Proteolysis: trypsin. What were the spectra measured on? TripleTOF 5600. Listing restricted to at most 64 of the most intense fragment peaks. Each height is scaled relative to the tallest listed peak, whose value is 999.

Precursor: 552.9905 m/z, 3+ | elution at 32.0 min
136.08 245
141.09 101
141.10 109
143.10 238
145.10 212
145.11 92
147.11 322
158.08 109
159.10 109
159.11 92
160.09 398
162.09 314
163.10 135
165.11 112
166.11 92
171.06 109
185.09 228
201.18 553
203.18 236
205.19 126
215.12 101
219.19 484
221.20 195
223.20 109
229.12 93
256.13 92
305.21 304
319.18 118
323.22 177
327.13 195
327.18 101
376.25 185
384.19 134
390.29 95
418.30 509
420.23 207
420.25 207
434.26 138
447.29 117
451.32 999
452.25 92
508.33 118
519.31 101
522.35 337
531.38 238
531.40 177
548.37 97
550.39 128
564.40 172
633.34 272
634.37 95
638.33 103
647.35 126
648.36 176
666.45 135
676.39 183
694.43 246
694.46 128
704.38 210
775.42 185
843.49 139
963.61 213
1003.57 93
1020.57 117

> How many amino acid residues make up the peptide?
10 residues in total.

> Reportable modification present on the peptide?
Modified: yes (an iTRAQ 8-plex tag on the N-terminus and an iTRAQ 8-plex tag on K10).

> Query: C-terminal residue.
Lysine, symbol K.

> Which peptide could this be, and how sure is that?
[iTRAQ8plex]-LDSSIISEGK[iTRAQ8plex] (good)

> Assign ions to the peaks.
451.32: y1
508.33: y2
519.31: y7 2+
418.30: b1
1020.57: b7
390.29: a1